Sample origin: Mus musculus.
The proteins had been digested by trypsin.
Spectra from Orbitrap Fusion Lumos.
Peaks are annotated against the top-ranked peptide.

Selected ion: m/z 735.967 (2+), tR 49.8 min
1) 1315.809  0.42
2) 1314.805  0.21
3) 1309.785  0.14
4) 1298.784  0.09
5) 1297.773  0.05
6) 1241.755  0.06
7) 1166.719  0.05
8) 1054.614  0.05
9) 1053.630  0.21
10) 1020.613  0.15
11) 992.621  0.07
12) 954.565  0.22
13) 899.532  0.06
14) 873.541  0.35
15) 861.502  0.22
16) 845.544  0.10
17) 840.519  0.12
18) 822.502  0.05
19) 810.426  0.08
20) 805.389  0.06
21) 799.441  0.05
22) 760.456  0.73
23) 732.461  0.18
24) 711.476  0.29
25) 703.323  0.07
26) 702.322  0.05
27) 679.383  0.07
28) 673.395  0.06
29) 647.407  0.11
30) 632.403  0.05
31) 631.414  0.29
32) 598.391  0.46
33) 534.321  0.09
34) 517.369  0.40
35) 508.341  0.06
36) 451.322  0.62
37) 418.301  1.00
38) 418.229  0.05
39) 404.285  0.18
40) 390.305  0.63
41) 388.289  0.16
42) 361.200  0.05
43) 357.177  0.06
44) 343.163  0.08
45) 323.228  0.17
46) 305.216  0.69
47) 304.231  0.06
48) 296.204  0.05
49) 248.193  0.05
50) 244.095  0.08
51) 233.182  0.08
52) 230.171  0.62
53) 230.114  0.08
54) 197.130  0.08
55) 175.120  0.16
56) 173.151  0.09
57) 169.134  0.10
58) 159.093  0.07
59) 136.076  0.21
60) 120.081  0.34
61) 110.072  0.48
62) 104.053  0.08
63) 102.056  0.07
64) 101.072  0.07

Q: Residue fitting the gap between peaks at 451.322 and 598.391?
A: Delta = 147.069; match: phenylalanine (F) (residue mass 147.068).

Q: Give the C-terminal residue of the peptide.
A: Lysine, K.

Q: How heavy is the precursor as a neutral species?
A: From (m/z − 1.00728) × 2 we get 1469.919 Da.

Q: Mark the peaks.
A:
E immonium	102.06
F immonium	120.08
int NE	244.10
intact tag	305.22
int VNE	343.16
int NEL	357.18
a1	390.31
b1	418.30
y1	451.32
b2	517.37
y2	598.39
b3	631.41
y3	711.48
a4	732.46
b4	760.46
y4-H2O	822.50
y4	840.52
a5	845.54
b5	873.54
y5	954.57
a6	992.62
b6	1020.61
y6	1053.63

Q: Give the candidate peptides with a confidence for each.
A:
- [+304.2071]-IVNELFK[+304.2071] - confident, 99%

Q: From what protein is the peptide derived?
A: UBX domain-containing protein 2B (Ubxn2b, Q0KL01), residues 84 to 90.

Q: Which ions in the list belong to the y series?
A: y1, y2, y3, y4, y5 and y6.

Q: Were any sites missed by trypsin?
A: No site was missed.

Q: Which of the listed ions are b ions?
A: b1, b2, b3, b4, b5 and b6.